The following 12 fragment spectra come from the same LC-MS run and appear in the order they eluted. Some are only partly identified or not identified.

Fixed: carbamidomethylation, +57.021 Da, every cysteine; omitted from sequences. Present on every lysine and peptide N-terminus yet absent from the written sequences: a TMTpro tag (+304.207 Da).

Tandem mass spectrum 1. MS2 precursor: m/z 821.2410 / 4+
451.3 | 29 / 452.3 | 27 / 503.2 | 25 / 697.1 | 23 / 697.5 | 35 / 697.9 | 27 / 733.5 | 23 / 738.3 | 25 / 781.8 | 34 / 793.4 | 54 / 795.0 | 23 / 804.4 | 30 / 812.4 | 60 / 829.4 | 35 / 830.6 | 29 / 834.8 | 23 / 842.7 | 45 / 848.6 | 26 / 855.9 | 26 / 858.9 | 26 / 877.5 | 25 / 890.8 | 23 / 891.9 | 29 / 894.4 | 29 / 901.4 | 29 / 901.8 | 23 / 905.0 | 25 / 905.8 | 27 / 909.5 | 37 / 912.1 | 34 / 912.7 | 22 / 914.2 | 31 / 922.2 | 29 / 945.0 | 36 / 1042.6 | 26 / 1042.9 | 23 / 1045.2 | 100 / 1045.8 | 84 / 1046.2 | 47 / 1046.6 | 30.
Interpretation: EVTVAVTSTPN(deam)AILGKYQLHVK - very low
Marked peaks: y13++ = 1045.8, b14-H2O++ = 842.7, y13+++ = 697.5, b5 = 804.4, y1 = 451.3, b12++ = 738.3, b4 = 733.5, b13++ = 795.0

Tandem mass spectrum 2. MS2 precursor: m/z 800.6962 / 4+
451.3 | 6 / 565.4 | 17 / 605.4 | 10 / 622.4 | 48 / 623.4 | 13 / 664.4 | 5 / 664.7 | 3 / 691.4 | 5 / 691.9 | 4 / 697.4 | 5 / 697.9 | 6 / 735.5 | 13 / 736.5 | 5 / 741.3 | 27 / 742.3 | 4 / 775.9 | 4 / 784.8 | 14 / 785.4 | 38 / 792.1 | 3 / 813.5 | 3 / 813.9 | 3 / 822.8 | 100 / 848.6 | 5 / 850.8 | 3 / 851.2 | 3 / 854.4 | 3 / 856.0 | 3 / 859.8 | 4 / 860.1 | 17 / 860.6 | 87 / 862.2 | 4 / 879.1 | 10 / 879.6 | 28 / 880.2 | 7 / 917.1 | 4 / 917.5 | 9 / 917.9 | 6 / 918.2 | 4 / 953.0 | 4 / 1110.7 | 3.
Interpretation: KQTWTVQNN(deam)GHSVMMLLGNK - low / KQTWTVQ(deam)NNGHSVMMLLGNK - very low / KQ(deam)TWTVQNNGHSVMMLLGNK - very low / KQTWTVQN(deam)NGHSVMMLLGNK - very low
The peaks do not settle the modification site.
Marked peaks (best match): b16+++ = 822.8, y13++ = 860.6, y3 = 622.4, b18+++ = 879.6, b14+++ or b7++ = 741.3, y2 = 565.4, b15+++ = 784.8, y4 = 735.5, y3 isotope = 623.4, y3-NH3 or y8++ = 605.4, b19+++ = 917.5, y1 = 451.3, y4 isotope = 736.5, y7 = 1110.7

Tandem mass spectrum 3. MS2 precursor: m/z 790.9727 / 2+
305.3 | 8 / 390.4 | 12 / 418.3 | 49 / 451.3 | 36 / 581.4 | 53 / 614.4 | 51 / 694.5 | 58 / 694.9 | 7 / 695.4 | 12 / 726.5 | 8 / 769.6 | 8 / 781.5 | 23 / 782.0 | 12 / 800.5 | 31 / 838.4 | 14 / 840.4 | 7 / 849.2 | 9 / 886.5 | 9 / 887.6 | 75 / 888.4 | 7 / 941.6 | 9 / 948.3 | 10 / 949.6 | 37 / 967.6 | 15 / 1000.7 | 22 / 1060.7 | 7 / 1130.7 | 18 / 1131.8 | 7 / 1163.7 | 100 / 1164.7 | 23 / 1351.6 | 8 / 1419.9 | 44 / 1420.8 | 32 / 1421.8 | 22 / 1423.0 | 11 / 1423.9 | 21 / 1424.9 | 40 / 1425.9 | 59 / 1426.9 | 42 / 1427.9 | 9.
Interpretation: IYISWYK - very high
Marked peaks: y6 = 1163.7, y4 = 887.6, b3 = 694.5, b2 = 581.4, y2 = 614.4, b1 = 418.3, b5-H2O = 949.6, y1 = 451.3, y3 = 800.5, y6 isotope = 1164.7, b4 = 781.5, y5 = 1000.7, b6 = 1130.7, b5 = 967.6, precursor-H2O++ = 782.0, a1 = 390.4, y4 isotope = 888.4, b6 isotope = 1131.8

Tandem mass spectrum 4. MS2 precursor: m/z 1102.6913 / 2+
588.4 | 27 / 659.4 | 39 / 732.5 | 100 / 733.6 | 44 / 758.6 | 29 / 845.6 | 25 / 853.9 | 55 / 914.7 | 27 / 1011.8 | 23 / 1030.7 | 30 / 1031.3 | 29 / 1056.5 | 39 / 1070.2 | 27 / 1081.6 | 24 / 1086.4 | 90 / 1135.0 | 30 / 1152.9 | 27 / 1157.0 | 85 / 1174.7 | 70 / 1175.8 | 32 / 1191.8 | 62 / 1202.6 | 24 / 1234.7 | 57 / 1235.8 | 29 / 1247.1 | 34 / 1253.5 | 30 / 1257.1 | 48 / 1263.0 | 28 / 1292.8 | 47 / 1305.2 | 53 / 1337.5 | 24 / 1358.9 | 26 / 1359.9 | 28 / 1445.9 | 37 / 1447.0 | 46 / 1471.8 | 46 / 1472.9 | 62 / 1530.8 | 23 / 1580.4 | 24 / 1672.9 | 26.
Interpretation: IIGAVGTLGSANLPLAK as its M+1 isotope - very high
Marked peaks: y4 = 732.5, y9 = 1174.7, b13 = 1471.8, y4 isotope = 733.6, b4 = 659.4, y12 = 1445.9, y9 isotope = 1175.8, y7 = 1030.7, b5 = 758.6, b3 = 588.4, y15 = 1672.9, b12 = 1358.9, y5 = 845.6, b8-H2O = 1011.8

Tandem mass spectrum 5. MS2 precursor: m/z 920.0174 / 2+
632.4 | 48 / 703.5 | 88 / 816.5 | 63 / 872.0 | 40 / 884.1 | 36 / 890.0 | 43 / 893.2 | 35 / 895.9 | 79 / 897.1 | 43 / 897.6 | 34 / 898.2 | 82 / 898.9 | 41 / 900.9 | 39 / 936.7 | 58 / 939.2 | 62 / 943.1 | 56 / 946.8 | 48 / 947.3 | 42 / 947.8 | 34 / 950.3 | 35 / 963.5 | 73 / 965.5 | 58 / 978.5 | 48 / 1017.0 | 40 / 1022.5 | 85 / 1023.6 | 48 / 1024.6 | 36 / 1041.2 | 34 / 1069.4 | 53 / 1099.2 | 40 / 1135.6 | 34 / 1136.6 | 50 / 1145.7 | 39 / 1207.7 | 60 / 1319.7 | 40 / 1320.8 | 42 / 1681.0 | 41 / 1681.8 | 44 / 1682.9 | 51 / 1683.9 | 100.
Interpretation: TLLAIGGWNFGTQR as its M+1 isotope - moderate
Marked peaks: b4 = 703.5, y9 = 1022.5, b5 = 816.5, y8 = 965.5, b3 = 632.4, y9 isotope = 1023.6, y12 = 1319.7, y10 = 1135.6

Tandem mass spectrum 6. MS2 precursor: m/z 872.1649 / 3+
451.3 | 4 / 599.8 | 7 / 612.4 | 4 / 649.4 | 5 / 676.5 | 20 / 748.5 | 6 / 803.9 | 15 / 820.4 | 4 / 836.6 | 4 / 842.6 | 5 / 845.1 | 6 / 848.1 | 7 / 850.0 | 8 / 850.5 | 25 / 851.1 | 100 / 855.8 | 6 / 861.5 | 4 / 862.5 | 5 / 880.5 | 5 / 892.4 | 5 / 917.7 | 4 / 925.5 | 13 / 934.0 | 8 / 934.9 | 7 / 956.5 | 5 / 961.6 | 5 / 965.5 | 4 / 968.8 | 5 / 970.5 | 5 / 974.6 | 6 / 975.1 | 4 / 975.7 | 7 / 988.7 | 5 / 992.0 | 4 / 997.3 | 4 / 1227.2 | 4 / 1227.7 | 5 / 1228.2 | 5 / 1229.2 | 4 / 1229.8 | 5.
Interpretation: IACVLPVLMDGIQSHPQK - moderate
Marked peaks: y3 = 676.5, y14-H2O++ or y14-NH3++ = 925.5, y14++ = 934.0, b4 = 748.5, b3 = 649.4, y1 = 451.3, b5 = 861.5

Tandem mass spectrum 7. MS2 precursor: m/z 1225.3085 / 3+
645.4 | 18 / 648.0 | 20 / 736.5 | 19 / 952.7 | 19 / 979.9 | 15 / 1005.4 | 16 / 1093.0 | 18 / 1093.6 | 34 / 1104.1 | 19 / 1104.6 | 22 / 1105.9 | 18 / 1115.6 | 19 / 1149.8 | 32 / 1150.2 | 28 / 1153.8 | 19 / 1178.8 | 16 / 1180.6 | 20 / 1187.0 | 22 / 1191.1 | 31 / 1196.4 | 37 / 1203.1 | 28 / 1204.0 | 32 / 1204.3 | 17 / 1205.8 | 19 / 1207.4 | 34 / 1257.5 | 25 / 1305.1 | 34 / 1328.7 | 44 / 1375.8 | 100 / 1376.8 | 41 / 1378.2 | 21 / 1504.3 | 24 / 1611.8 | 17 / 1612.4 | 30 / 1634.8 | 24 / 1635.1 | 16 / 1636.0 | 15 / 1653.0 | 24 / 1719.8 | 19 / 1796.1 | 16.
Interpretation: WIYTHVQGISYPAGM(ox)CLPYYSTSIIK as its M+1 isotope - moderate
Marked peaks: y9 = 1375.8, y9 isotope = 1376.8, b17++ = 1149.8, b11 = 1653.0, b11-H2O = 1634.8, b6 = 1104.6, y6 = 952.7, y7 = 1115.6, b8++ = 645.4, b16++ or y16++ = 1093.0, b25++ = 1611.8, y12 = 1796.1, b5 = 1005.4

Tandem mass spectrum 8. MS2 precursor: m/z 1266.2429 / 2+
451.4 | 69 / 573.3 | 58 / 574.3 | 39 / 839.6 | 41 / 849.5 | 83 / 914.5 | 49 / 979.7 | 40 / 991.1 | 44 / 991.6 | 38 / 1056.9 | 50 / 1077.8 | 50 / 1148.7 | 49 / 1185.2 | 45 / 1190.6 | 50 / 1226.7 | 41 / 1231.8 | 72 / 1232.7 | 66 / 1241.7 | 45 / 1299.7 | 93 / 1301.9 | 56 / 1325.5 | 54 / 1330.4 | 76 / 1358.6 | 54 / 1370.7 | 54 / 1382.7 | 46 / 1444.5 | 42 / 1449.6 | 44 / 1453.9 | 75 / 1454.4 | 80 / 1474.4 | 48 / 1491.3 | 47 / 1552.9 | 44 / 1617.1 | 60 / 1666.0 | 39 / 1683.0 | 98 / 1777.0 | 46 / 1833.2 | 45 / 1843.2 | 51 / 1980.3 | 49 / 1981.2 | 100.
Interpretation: FVFSEVNGDRLIWLVK as its M+1 isotope - high
Marked peaks: b14 = 1981.2, b9 = 1299.7, y4 = 849.5, y7 = 1231.8, y1 = 451.4, y7 isotope = 1232.7, y11 = 1617.1, y14 = 1980.3, b5 = 914.5, y13 = 1833.2, y14++ or b14++ = 991.1

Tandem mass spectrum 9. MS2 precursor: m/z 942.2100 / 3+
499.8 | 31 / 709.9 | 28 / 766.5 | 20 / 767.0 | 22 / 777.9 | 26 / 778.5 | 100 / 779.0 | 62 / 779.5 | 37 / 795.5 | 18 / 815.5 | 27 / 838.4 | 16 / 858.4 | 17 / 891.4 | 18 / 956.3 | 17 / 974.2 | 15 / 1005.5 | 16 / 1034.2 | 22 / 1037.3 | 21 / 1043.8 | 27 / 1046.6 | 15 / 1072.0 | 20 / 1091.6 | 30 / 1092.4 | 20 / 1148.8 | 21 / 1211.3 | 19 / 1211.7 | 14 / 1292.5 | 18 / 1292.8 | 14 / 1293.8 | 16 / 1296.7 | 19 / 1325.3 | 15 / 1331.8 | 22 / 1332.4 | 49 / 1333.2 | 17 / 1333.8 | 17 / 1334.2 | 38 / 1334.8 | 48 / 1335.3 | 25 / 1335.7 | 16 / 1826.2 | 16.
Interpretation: VPLRIDSGLYLGSGYLTAIQNLR as its M+1 isotope - high
Marked peaks: b6++ = 499.8, y9 = 1091.6, b10++ = 709.9, y7 = 815.5, y10 = 1148.8, b11++ = 766.5, y12 = 1292.5, b12++ = 795.5, b14-H2O++ or b14-NH3++ = 858.4, b16++ = 1005.5, b13++ = 838.4, y17 = 1826.2, b17-H2O++ = 1046.6, b22++ = 1325.3, b20++ = 1211.7

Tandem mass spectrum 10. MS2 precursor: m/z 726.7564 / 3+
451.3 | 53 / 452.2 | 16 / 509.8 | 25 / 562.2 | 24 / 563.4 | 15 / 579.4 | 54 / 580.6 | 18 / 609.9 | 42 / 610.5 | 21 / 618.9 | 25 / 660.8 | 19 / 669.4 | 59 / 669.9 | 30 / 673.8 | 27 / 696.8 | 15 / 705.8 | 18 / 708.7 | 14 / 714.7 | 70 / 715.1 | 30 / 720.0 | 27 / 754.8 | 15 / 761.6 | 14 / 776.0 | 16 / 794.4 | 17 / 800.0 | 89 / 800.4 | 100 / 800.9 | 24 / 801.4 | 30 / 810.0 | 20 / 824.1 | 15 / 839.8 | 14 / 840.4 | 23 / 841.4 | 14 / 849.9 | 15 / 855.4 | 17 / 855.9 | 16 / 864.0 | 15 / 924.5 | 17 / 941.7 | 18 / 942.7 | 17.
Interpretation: LVAEFTASLTNFQK as its M+1 isotope - high
Marked peaks: b12++ = 800.4, b10++ = 669.4, y2 = 579.4, y1 = 451.3, b9-H2O++ = 609.9, b9++ = 618.9, y4 = 840.4, y5 = 941.7, y2 isotope = 580.6, y5-NH3 = 924.5, y1 isotope = 452.2, b13++ = 864.0, y4 isotope = 841.4

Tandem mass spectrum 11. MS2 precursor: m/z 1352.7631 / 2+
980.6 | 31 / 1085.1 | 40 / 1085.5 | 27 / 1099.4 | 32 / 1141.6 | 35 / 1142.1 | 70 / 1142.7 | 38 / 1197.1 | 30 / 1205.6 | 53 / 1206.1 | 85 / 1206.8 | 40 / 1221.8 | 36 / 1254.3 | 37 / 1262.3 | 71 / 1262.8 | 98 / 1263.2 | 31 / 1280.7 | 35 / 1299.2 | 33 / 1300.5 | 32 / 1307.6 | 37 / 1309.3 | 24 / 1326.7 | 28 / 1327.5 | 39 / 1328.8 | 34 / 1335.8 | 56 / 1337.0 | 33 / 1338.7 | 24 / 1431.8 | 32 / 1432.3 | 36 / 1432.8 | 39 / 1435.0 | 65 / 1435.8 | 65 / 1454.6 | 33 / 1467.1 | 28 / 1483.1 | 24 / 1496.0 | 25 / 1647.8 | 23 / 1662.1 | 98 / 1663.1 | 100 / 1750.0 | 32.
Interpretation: KTAALQNVNISGSFELQLY - very high
Marked peaks: b10 isotope = 1663.1, b10 = 1662.1, b8 = 1435.0, b8 isotope = 1435.8, b7 = 1335.8, b6 = 1221.8, b4 = 980.6, b15++ = 1085.5

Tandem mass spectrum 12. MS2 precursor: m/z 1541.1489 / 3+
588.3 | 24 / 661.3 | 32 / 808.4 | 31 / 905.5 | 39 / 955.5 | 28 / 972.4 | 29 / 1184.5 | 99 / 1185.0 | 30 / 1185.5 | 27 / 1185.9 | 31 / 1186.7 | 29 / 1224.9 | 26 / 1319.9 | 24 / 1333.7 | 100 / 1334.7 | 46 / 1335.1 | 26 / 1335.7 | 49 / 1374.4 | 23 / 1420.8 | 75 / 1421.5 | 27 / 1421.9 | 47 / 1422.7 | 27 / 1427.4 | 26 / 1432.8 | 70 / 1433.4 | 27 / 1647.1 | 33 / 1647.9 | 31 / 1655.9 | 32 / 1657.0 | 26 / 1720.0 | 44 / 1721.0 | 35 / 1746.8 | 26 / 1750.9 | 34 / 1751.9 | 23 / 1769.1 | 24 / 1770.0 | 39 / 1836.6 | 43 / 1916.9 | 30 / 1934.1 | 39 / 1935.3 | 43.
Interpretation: NIEFFGGDPSSVTIFGESAGAISVSSLILSPMAEGLFHK as its M+1 isotope - high
Marked peaks: y9 = 1333.7, b8 = 1184.5, y10 = 1420.8, y9 isotope = 1334.7, y15 = 1934.1, y5 = 905.5, b14-H2O = 1750.9, y12 = 1647.1, b3 = 661.3, b13 = 1655.9, b21-H2O++ = 1185.9, y12 isotope = 1647.9, b4 = 808.4, y15-NH3 = 1916.9, y32+++ = 1185.0, b5 = 955.5, b13 isotope = 1657.0, b24-H2O++ = 1335.1, b14 = 1769.1, y2 = 588.3, b14-H2O isotope = 1751.9

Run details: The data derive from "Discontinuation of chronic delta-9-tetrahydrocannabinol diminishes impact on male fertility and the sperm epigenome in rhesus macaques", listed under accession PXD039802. Sample origin: Macaca mulatta. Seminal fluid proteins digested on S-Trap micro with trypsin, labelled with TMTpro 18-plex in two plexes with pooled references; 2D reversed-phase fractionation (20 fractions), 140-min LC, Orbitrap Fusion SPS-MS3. The sample: run type: fraction series; material: seminal fluid; mixed conditions: pre-THC, moderate THC, heavy THC and post-discontinuation samples plus pooled reference. The protease used was trypsin. Spectra were acquired on Orbitrap Fusion. Fragment tolerance: 0.5 m/z.